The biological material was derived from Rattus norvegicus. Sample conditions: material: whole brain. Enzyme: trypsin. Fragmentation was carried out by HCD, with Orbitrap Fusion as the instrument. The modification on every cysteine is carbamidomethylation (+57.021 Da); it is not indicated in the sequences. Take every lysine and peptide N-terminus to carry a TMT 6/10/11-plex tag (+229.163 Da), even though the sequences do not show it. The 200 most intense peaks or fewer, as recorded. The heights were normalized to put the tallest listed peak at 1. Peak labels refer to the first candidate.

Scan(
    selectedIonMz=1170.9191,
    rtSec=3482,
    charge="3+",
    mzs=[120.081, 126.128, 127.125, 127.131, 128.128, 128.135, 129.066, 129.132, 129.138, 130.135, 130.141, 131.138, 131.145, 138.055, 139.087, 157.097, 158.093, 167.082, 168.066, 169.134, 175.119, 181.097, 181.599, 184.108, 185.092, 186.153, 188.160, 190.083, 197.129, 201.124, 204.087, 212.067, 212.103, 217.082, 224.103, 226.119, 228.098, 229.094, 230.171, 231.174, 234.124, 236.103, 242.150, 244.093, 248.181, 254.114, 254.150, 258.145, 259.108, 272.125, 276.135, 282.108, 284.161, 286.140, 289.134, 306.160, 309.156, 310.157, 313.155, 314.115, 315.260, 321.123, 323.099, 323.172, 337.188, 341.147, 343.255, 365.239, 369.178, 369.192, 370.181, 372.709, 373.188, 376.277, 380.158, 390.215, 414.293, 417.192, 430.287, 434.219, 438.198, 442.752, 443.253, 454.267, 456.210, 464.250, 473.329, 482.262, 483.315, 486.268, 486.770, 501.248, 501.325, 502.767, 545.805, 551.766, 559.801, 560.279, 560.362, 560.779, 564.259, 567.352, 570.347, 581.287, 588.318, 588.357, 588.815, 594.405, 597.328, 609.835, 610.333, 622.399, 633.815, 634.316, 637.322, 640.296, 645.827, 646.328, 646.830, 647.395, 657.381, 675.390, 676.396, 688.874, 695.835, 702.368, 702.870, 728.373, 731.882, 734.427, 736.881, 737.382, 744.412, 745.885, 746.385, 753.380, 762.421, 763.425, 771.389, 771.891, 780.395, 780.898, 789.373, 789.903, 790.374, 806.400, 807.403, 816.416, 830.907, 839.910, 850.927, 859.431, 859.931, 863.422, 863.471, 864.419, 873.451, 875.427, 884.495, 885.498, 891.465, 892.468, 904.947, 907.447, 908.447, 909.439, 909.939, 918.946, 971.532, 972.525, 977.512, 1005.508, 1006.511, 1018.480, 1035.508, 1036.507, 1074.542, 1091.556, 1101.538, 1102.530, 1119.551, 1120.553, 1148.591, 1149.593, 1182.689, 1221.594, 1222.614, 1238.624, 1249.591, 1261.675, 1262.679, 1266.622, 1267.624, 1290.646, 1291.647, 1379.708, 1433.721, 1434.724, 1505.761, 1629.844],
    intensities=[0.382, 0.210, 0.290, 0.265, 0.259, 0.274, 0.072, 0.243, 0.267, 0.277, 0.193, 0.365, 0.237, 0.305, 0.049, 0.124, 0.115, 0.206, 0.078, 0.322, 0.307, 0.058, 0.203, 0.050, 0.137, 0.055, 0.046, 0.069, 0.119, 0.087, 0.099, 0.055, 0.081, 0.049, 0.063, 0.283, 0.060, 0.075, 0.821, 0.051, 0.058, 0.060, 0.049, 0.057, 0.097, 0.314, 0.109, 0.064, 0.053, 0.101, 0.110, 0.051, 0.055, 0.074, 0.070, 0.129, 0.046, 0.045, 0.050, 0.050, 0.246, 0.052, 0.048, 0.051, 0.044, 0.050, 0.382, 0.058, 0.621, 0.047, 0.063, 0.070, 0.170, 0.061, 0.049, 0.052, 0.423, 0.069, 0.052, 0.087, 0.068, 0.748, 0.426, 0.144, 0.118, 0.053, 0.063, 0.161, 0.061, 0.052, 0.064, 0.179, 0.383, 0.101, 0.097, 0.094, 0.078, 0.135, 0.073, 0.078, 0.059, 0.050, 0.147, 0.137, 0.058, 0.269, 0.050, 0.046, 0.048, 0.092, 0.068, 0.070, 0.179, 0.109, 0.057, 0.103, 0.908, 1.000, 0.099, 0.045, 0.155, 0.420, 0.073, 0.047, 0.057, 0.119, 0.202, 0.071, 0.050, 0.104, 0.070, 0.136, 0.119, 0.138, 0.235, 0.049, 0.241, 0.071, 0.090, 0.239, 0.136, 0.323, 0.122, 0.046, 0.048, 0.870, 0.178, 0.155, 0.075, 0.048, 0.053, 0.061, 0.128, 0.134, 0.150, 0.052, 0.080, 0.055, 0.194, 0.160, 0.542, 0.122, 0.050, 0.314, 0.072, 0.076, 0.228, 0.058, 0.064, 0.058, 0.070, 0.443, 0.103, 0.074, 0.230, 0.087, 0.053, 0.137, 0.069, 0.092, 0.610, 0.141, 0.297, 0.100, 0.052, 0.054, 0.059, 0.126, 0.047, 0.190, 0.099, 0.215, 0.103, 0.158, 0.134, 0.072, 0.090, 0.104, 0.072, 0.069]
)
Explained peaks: y1 = 175.119, y2 = 306.160, y3 = 434.219, y4 = 581.287, y6 = 806.400, y7 = 907.447, y8 = 1035.508, y9 = 1148.591, y10 = 1261.675, y12 = 1433.721, y14 = 1629.844, b1 = 343.255, b2 = 414.293, b3 = 501.325, b4 = 588.357, b5 = 675.390, b6 = 762.421, b7 = 891.465, b8 = 1005.508, b9 = 1119.551, b10 = 1266.622, b11 = 1379.708, y1-NH3 = 158.093, y2-NH3 = 289.134, y3-NH3 = 417.192, y4-NH3 = 564.259, y6-NH3 = 789.373, y8-NH3 = 1018.480, b3-H2O = 483.315, b4-H2O = 570.347, b5-H2O = 657.381, b6-H2O = 744.412, b7-H2O = 873.451, b9-H2O = 1101.538, b9-NH3 = 1102.530, b10-NH3 = 1249.591, a1 = 315.260, a3 = 473.329, a4 = 560.362, a5 = 647.395, a6 = 734.427, a7 = 863.471, a8 = 977.512, a9 = 1091.556, a10 = 1238.624, internal-VG = 157.097, internal-SP-H2O = 167.082, internal-PV-CO = 169.134, internal-SP = 185.092, internal-PV = 197.129, internal-LS = 201.124, internal-SE = 217.082, internal-PQ = 226.119, internal-NN = 229.094, internal-LQ = 242.150, internal-EN = 244.093, internal-SPS-H2O = 254.114, internal-PVG = 254.150, internal-LSG = 258.145, internal-SPS = 272.125, internal-QF = 276.135, internal-SPV = 284.161, internal-GDI = 286.140, internal-PSSP = 369.178, internal-PQF = 373.188, internal-PVGDI = 482.262, internal-PQFQ = 501.248, immonium F = 120.081, cleaved tag = 230.171, tag reporter = 126.128, tag reporter = 127.125, tag reporter = 127.131, tag reporter = 128.128, tag reporter = 128.135, tag reporter = 129.132, tag reporter = 129.138, tag reporter = 130.135, tag reporter = 130.141, tag reporter = 131.138, tag reporter = 131.145, cleaved tag iso1 = 231.174, internal-PSSP iso1 = 370.181, b5 iso1 = 676.396, b6 iso1 = 763.425, y6-NH3 iso1 = 790.374, y6 iso1 = 807.403, b7 iso1 = 892.468, y7 iso1 = 908.447, b8 iso1 = 1006.511, y8 iso1 = 1036.507, b9 iso1 = 1120.553, y9 iso1 = 1149.593, y10 iso1 = 1262.679, b10 iso1 = 1267.624, y12 iso1 = 1434.724
Sequence: IASSSSENNFLSGSPSSPVGDILQTPQFQMR - 0.99
Modified residues: only the fixed ones
Calculated monoisotopic mass: 3509.7300 Da
Error: +1.6 ppm
Explained intensity: 60%
Bond coverage: 22 of 30
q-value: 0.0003
Observed mass: 3509.735 Da
Residues whose order the peaks leave open: S12-S17, P18-V19, G20-D21, P26-Q27